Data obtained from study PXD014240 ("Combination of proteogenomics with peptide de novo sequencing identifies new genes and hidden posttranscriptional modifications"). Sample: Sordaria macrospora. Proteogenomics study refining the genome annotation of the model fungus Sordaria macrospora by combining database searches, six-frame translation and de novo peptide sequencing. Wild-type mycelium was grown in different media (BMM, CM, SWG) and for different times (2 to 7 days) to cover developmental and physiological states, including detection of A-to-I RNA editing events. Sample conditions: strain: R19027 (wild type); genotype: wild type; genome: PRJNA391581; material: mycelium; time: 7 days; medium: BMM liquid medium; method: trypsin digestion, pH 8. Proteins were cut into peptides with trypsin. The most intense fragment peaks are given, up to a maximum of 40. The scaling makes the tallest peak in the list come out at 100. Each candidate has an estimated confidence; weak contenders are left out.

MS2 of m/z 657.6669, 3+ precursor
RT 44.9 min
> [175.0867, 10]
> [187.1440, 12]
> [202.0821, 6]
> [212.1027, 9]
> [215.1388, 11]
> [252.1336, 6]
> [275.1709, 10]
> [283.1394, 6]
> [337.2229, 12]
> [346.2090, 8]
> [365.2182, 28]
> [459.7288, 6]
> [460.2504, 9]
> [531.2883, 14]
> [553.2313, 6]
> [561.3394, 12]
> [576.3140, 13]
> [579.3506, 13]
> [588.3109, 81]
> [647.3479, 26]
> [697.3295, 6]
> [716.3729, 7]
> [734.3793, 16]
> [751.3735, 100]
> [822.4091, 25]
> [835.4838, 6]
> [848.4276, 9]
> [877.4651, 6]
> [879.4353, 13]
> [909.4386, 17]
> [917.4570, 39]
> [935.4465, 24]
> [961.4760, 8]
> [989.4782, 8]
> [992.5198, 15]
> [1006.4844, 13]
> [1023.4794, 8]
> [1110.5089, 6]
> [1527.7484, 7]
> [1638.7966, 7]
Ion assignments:
187.1440: a2
202.0821: internal SN
212.1027: internal PN
215.1388: b2
252.1336: internal PPG
275.1709: y3
283.1394: internal PNA
346.2090: y4
365.2182: internal PPGI
460.2504: y5
531.2883: y6
561.3394: b6-18
576.3140: internal PPGIPN
579.3506: b6
588.3109: y7
751.3735: y8
822.4091: y9
909.4386: y10
1023.4794: y11
1110.5089: y12
Candidate: LTPPGIPNASNSAYGANAGAK
Match probability: 99%
Other candidates: none found
Molecular formula: C85H135N25O29
Monoisotopic mass: 1969.9858 Da
Precursor error: -3.5 ppm
Matched intensity: 62%
Backbone bonds with an ion: 12 of 20
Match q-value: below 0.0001
Observed mass: 1969.979 Da
Residues the ladder does not order: L1-T2, P3-I6, P7-A9, G19-K21